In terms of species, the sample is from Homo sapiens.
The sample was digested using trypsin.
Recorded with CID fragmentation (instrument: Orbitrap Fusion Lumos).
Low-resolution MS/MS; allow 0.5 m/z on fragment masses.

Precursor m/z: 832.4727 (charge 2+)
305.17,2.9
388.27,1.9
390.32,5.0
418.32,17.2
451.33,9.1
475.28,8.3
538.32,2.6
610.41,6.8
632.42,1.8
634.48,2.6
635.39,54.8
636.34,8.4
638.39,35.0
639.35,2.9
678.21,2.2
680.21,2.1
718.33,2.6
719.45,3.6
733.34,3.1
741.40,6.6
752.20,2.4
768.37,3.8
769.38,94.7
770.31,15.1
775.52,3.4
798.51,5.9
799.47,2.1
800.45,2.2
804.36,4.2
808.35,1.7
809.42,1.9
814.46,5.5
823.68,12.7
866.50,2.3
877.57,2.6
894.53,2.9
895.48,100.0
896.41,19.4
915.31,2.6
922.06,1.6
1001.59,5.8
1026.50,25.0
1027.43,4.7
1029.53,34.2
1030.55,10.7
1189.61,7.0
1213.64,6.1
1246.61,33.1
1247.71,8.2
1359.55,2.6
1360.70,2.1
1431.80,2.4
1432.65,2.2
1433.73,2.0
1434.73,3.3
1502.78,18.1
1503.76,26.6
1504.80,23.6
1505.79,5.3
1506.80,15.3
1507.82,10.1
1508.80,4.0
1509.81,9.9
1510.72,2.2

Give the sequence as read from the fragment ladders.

For the precursor at m/z 832.4727 in charge state 2+, the neutral mass is 1662.931 Da.

We read the y series from the C-terminus, starting from water plus a proton (19.018):
y1 451.33: +432.31 = K(+304.21)
y2 538.32: +86.99 = S
y3 635.39: +97.07 = P
y4 798.51: +163.12 = Y
y5 895.48: +96.97 = P
y6 1026.50: +131.02 = M
y7 1189.61: +163.11 = Y
y8 1246.61: +57.00 = G
MH+ - last y ion: 417.33 = L/I with the terminal +304.21

The b series is read from the N-terminus and starts from a proton (1.007):
b1 418.32: +417.31 = L/I with the terminal +304.21
b2 475.28: +56.96 = G
b3 638.39: +163.11 = Y
b4 769.38: +130.99 = M
b5 866.50: +97.12 = P
b6 1029.53: +163.03 = Y
b8 1213.64: +184.11 = maybe A + L/I, or P + S; order not shown
Delta (MH+ - H2O - last b): 432.29 = K(+304.21)

The matching peptide is [TMTpro]-LGYMPYPSK[TMTpro]; 1662.930 Da is its calculated mass. These steps cannot tell L from I.

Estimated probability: 99%
Peak identities:
m/z 451.33: y1
m/z 538.32: y2
m/z 635.39: y3
m/z 798.51: y4
m/z 895.48: y5
m/z 1026.50: y6
m/z 1189.61: y7
m/z 1246.61: y8
m/z 418.32: b1
m/z 475.28: b2
m/z 638.39: b3
m/z 769.38: b4
m/z 866.50: b5
m/z 1029.53: b6
m/z 1213.64: b8
m/z 877.57: y5-H2O
m/z 390.32: a1
m/z 610.41: a3
m/z 741.40: a4
m/z 1001.59: a6
m/z 823.68: precursor-H2O++
m/z 636.34: y3 M+1
m/z 639.35: b3 M+1
m/z 770.31: b4 M+1
m/z 799.47: y4 M+1
m/z 896.41: y5 M+1
m/z 1027.43: y6 M+1
m/z 1030.55: b6 M+1
m/z 1247.71: y8 M+1